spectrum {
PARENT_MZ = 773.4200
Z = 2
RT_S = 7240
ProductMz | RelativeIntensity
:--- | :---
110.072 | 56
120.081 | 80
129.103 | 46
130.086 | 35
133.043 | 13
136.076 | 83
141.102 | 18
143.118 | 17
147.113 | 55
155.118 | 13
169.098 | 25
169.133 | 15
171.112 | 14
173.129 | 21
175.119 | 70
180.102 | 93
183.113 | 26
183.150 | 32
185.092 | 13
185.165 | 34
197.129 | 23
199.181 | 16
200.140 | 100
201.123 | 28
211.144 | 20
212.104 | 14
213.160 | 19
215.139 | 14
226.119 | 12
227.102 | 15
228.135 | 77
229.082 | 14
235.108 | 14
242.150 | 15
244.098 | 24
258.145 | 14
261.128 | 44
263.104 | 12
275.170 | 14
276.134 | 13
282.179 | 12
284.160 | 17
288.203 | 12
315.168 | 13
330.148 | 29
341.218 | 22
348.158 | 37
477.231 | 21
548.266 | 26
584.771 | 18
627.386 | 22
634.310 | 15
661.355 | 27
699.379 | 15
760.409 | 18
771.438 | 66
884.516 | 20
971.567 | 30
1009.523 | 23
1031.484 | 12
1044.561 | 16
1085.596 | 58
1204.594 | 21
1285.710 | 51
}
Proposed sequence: LM[Oxidation]SINSLGSPEILR 0.99
PTMs: oxidation on M2 | Calculated monoisotopic mass: 1544.8232 Da | Precursor mass error: +1.4 ppm | Matched intensity: 27% | Backbone bonds with an ion: 9 of 13 | Protein: Mitochondrial proton/calcium exchanger protein (letm-1, Q9XVM0) | Stretches of unproven order: L1-M2, G8-S9, P10-I12
Assigned peaks: 175.119 = y1; 288.203 = y2; 627.386 = y5; 771.438 = y7; 884.516 = y8; 971.567 = y9; 1085.596 = y10; 1285.710 = y12; 261.128 = b2; 348.158 = b3; 197.129 = b2-CH4SO; 284.160 = b3-CH4SO; 330.148 = b3-H2O; 258.145 = SLG internal; 315.168 = SIN internal

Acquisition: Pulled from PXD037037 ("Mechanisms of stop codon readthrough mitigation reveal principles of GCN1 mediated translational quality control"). Species listed for the study: Caenorhabditis elegans and Homo sapiens. The peptides come from proteins digested with trypsin. Spectra from Q Exactive HF, fragmentation method HCD.